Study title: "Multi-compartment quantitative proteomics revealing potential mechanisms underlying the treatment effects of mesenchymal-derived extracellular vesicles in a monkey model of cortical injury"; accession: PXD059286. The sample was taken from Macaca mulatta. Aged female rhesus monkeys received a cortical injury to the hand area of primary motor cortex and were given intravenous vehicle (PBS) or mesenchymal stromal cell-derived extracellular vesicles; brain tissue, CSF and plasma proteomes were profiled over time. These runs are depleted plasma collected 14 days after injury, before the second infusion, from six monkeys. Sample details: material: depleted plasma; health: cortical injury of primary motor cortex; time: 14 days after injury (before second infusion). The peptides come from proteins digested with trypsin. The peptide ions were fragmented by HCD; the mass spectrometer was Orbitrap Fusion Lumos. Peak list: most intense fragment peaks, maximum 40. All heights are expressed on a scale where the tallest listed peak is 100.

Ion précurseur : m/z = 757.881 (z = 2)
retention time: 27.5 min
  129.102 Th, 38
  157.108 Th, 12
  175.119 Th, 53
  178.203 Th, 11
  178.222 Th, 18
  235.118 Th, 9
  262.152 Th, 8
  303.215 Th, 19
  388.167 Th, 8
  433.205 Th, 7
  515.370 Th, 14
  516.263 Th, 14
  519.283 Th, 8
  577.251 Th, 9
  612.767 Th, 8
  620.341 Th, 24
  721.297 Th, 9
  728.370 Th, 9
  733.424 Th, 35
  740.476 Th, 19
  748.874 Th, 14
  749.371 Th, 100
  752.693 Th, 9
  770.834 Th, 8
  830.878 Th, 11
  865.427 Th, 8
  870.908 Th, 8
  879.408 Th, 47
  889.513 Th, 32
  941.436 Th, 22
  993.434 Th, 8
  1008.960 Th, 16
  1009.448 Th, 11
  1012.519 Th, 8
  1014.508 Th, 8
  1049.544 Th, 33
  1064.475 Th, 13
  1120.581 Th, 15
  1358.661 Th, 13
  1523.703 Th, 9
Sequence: RC[Carbamidomethyl]SVFYGAPSKSR
How sure: high
Modified residues: carbamidomethylation on C2
Formula: C65H103N21O19S
Theoretical neutral mass: 1513.7460 Da
Backbone bonds with an ion: 5 of 12
Precursor neutral mass: 1513.747 Da
Assigned peaks: 175.12 y1, 262.15 y2, 1012.52 y9, 1358.66 y12, 941.44 b8, 157.11 y1-H2O, 748.87 precursor-H2O++, 749.37 precursor-NH3++
Probably co-isolated: KQC[Carbamidomethyl]VPHDQC[Carbamidomethyl]AC[Carbamidomethyl]GVLTSEKR (3+, m/z 758.36): 303.22 y2, 516.26 b4, 620.34 y5, 733.42 y6, 889.51 y8, 1049.54 y9, 1120.58 y10, 1523.70 y13